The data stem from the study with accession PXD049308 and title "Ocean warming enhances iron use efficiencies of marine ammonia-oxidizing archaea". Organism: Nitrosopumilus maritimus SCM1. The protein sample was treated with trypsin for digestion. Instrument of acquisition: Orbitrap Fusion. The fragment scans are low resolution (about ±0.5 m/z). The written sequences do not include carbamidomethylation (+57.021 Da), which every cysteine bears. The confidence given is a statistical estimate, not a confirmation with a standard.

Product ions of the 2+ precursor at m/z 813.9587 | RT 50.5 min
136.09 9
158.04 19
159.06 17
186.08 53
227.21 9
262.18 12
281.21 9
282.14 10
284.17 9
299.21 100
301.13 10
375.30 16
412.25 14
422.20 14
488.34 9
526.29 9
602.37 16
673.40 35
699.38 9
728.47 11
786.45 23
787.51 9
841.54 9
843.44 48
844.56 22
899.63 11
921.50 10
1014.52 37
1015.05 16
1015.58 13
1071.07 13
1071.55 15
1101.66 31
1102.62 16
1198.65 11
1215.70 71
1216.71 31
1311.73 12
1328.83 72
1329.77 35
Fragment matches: 299.21 [b3]; 1328.83 [y12]; 1215.70 [y11]; 186.08 [b2]; 1014.52 [y9]; 673.40 [y6]; 1329.77 [y12 M+1]; 1216.71 [y11 M+1]; 1101.66 [y10]; 786.45 [y7]; 158.04 [a2]; 1102.62 [y10 M+1]; 375.30 [y3]; 602.37 [y5]; 412.25 [b4]; 1311.73 [y12-NH3]; 262.18 [y2]; 728.47 [b7]; 1198.65 [y11-NH3]; 899.63 [y8]; 282.14 [b3-NH3]; 787.51 [y7 M+1]; 281.21 [b3-H2O]; 841.54 [b8]; 488.34 [y4]; 526.29 [b5]
Candidate: NAILNSDLIANILDK [99%]
Elemental formula: C71H123N19O24
Monoisotopic mass: 1625.8988 Da
Error: +2.5 ppm
Share of listed intensity explained: 76%
Backbone bonds with an ion: 12 of 14
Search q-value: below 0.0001
From protein: SMC domain protein (Nmar_1213, A9A5V4)
Position in protein: 172-186
Measured neutral mass: 1625.903 Da